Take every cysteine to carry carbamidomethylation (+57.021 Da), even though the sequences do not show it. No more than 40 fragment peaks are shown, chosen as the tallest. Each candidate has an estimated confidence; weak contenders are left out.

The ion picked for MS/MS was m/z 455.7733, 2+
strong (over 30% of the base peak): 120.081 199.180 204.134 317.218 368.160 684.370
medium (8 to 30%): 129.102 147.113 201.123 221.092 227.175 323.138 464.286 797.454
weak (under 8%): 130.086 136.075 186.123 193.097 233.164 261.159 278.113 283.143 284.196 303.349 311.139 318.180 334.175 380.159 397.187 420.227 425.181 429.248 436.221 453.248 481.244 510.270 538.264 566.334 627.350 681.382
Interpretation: LIGYFLGK, probability 99%
Modified residues: none; Molecular formula: C46H71N9O10; Theoretical neutral mass: 909.5324 Da; Matched intensity: 89%; Bonds covered: 7 of 7; Neutral mass: 909.532 Da; Order not fixed by the main ion series: none
What each peak is: [(120.081, "imm(F)"), (129.102, "y1-18"), (130.086, "y1-17"), (136.075, "imm(Y)"), (147.113, "y1"), (186.123, "y2-18"), (193.097, "int. GY-28"), (199.180, "a2"), (204.134, "y2"), (221.092, "int. GY"), (227.175, "b2"), (233.164, "int. FL-28"), (261.159, "int. FL"), (283.143, "int. YF-28"), (284.196, "b3"), (311.139, "int. YF"), (317.218, "y3"), (318.180, "int. FLG"), (334.175, "y6-17^2+"), (368.160, "int. GYF"), (429.248, "b4-18"), (464.286, "y4"), (481.244, "int. IGYF"), (627.350, "y5"), (684.370, "y6"), (797.454, "y7")]

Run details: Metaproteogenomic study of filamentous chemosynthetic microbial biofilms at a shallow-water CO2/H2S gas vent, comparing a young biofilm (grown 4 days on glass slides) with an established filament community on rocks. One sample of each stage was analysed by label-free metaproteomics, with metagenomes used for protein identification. Proteins extracted in Laemmli buffer with DTT, sonication, 95 °C, then urea; SDS-PAGE in-gel tryptic digest; label-free nanoLC-MS/MS on C18 with Q Exactive HF, data-dependent top-20 HCD; X!Tandem search against metagenomes. Conditions of this sample: organism: microbial mat metagenome (Epsilon- and Gammaproteobacteria); material: filamentous microbial biofilm; setting: shallow-water marine gas vent, about 3 m depth; extract: total protein, Laemmli buffer and urea, in-gel trypsin digest; method: label-free nanoLC-MS/MS, C18, Q Exactive HF, data-dependent acquisition. Peptides were produced with trypsin as the protease.